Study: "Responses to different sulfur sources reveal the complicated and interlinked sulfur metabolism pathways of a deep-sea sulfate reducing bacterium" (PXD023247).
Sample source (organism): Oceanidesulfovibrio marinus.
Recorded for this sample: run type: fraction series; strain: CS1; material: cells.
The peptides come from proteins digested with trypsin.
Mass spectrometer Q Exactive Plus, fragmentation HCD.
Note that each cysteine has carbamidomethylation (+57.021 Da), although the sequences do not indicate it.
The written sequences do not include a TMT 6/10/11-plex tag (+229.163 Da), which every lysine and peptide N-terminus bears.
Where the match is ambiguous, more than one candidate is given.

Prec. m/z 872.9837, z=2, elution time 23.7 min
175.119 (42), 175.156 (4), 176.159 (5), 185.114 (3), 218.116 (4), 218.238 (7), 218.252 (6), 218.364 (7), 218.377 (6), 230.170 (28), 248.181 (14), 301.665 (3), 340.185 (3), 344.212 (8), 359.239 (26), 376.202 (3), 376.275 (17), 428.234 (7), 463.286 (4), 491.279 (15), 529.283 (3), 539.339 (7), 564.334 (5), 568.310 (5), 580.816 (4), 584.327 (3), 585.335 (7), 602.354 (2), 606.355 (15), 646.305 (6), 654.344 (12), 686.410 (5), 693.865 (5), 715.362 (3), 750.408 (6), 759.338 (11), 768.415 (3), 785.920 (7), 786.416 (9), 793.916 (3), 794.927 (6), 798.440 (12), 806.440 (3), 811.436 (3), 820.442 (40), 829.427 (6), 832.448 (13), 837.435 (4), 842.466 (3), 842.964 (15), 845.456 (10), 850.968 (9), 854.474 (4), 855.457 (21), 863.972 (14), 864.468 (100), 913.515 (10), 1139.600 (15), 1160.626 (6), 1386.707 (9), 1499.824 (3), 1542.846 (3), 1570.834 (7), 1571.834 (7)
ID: GYRPEQTVPELAR, probability 95%
Monoisotopic mass: 1743.9471 Da | Intensity explained: 53% | Protein match: SPOR domain-containing protein (DQK91_08270, A0A6P1ZHC5) | Location: 52-64 | Measured neutral mass: 1743.953 Da
Assignments:
175.119	y1
230.170	tag ion
340.185	PEL internal
359.239	y3
568.310	y5-NH3
580.816	b8^2
585.335	y5
606.355	b3
693.865	b10^2
750.408	b11^2
768.415	y7-NH3
785.920	b12^2
786.416	b12^2+i
832.448	b5
863.972	p-H2O^2
864.468	p-NH3^2
913.515	y8
1139.600	y10
1160.626	b8
1386.707	b10
1499.824	b11
1542.846	a12
1570.834	b12
1571.834	b12+i